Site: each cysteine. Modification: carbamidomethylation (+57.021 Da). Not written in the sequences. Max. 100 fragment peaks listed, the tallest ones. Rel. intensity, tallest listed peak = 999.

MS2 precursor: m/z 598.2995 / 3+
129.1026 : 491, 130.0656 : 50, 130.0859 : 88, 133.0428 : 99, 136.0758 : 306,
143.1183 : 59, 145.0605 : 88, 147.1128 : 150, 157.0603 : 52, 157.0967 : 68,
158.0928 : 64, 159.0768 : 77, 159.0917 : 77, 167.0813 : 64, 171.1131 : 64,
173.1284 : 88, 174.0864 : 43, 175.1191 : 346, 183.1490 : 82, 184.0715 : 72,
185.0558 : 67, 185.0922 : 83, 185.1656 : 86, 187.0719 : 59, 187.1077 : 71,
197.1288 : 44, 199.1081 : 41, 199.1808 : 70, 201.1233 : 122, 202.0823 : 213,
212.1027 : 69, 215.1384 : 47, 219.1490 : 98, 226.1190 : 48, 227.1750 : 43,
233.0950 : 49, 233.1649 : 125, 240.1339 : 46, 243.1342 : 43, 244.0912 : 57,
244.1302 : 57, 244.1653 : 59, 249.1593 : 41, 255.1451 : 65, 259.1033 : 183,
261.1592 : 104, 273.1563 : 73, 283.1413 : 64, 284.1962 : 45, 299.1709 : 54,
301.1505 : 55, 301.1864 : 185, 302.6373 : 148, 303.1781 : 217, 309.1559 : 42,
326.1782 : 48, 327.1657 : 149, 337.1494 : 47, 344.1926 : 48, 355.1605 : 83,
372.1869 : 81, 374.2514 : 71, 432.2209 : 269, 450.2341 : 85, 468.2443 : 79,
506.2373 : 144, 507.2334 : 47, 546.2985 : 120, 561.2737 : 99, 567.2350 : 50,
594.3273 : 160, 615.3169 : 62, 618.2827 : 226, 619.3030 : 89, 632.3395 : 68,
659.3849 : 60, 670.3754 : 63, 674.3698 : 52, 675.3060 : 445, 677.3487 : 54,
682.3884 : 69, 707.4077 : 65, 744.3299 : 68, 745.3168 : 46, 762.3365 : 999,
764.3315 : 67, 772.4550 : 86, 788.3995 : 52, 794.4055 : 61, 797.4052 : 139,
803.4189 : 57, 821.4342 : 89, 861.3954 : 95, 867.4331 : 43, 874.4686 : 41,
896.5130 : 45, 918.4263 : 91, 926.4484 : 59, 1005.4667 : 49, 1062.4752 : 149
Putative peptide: SNGLLFVGSGVSGGEEGAR
How sure: 99%
Chemical formula: C75H121N23O28 | Monoisotopic mass: 1791.8751 Da | Precursor error: +0.9 ppm | Explained intensity: 42% | Stretches of unproven order: S1-N2, L5-F6, G14-E15, G17-A18
Marked peaks: 175.1191 y1; 303.1781 y3; 432.2209 y4; 618.2827 y6; 675.3060 y7; 762.3365 y8; 861.3954 y9; 918.4263 y10; 1005.4667 y11; 1062.4752 y12; 202.0823 b2; 259.1033 b3; 372.1869 b4; 632.3395 b6; 158.0928 y1-NH3; 744.3299 y8-H2O; 745.3168 y8-NH3; 184.0715 b2-H2O; 185.0558 b2-NH3; 355.1605 b4-NH3; 468.2443 b5-NH3; 615.3169 b6-NH3; 174.0864 a2; 344.1926 a4; 226.1190 int(VGS-H2O); 244.0912 int(GGE); 244.1302 int(VGS); 284.1962 int(GLL); 301.1505 int(VGSG)

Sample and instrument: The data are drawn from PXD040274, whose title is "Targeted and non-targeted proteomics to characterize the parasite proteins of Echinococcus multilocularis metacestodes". In terms of species, the sample is from Echinococcus multilocularis. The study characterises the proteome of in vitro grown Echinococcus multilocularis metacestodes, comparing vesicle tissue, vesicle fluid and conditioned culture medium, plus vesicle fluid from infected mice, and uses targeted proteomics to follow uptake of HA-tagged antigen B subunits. Proteins were digested with trypsin. The fragmentation method was HCD.